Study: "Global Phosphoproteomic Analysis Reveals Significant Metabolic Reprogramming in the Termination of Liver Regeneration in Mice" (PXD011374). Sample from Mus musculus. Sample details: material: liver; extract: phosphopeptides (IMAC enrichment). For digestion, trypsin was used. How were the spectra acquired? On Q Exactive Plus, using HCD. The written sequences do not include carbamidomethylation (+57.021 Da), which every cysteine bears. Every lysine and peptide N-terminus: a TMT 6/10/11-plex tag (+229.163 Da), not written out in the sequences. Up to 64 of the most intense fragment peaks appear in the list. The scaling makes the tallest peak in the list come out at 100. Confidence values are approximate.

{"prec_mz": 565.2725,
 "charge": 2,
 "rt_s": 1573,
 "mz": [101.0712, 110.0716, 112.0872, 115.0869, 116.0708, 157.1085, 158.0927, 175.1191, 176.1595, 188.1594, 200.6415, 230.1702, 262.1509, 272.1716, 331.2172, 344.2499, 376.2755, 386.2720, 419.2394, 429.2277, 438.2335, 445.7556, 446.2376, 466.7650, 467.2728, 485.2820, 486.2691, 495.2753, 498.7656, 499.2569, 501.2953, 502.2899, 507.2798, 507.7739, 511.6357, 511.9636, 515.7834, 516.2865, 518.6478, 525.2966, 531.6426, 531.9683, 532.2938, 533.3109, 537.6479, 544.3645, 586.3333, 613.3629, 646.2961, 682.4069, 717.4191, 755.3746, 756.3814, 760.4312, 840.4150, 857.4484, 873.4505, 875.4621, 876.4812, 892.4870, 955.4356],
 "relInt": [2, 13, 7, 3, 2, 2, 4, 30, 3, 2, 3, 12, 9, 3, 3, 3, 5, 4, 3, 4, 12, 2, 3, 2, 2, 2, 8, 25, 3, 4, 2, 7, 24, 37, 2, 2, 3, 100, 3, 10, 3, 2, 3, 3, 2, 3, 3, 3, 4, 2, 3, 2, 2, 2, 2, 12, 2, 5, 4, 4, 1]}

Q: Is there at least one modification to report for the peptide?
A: Yes: phosphorylation on S3.

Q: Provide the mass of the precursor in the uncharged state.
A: In daltons, 1128.530, from (m/z − 1.00728) × 2.

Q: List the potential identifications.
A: RMS[Phospho]VGDR
Estimated confidence: high

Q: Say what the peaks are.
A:
mz,ion
516.2865,precursor-H3PO4++
175.1191,y1
230.1702,whole tag
857.4484,b6-H3PO4
112.0872,Imm-R-NH3
646.2961,y6-H3PO4
158.0927,y1-NH3
386.2720,b1
429.2277,b6-H3PO4++
586.3333,b3-H3PO4
446.2376,y4
157.1085,y1-H2O
840.4150,b5
955.4356,b6

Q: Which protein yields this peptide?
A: Tensin-1 (Tns1, E9Q0S6), residues 1545 to 1551.

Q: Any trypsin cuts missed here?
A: The count is 1, after R1.

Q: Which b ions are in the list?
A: b1, b5 and b6.

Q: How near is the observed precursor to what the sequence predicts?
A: By calculation the m/z is 565.2730, which means an error of -0.8 ppm.